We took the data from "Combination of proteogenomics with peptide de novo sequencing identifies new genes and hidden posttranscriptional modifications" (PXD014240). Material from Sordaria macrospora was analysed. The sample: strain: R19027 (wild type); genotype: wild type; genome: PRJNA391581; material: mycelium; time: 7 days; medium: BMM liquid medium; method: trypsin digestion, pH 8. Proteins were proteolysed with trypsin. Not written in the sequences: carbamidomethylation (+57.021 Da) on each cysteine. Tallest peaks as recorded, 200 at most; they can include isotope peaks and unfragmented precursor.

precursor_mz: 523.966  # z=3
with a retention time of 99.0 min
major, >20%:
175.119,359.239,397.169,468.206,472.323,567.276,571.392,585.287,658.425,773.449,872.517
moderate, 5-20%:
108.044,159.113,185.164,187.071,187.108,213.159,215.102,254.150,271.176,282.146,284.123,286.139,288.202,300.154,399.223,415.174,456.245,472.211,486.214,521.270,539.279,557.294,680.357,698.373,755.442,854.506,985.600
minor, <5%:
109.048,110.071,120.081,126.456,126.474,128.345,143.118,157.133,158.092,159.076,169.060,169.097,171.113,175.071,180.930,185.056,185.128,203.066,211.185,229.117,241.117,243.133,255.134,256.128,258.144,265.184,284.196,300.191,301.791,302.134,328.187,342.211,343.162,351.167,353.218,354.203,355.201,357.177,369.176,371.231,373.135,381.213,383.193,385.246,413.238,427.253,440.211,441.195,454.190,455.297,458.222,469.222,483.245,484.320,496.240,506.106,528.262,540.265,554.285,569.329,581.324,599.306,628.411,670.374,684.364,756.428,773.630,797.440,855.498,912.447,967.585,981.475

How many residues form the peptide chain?
The peptide is 15 residues long.

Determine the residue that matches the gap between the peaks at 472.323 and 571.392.
gap=99.069; residue=valine (V); residue mass=99.068

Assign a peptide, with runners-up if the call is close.
* EGIDAVIVDSVLAIR (0.99)

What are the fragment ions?
- internal-GI-CO, 143.118
- internal-LA-CO, 157.133
- y1-NH3, 158.092
- a2, 159.076
- internal-SV-CO, 159.113
- b2-H2O, 169.060
- internal-SV-H2O, 169.097
- internal-GI, 171.113
- internal-DS-CO, 175.071
- y1, 175.119
- internal-DS-H2O, 185.056
- internal-LA, 185.128
- internal-VI-CO, 185.164
- b2, 187.071
- internal-SV, 187.108
- internal-DS, 203.066
- internal-VI, 213.159
- internal-VD, 215.102
- internal-ID, 229.117
- y2-NH3, 271.176
- b3-H2O, 282.146
- internal-VDS-H2O, 284.123
- internal-AVI, 284.196
- internal-GID, 286.139
- y2, 288.202
- b3, 300.154
- internal-SVL, 300.191
- internal-VDS, 302.134
- internal-IVD, 328.187
- y3-NH3, 342.211
- internal-GIDA, 357.177
- y3, 359.239
- internal-SVLA, 371.231
- b4-H2O, 397.169
- internal-IDAV, 399.223
- internal-VIVD, 427.253
- y4-NH3, 455.297
- a5, 458.222
- b5-H2O, 468.206
- y4, 472.323
- b5, 486.214
- a6, 557.294
- b6-H2O, 567.276
- y5, 571.392
- b6, 585.287
- y6, 658.425
- a7, 670.374
- b7-H2O, 680.357
- b7, 698.373
- y7-H2O, 755.442
- y7-NH3, 756.428
- y7, 773.449
- b8, 797.440
- y8-H2O, 854.506
- y8-NH3, 855.498
- y8, 872.517
- y9-H2O, 967.585
- y9, 985.600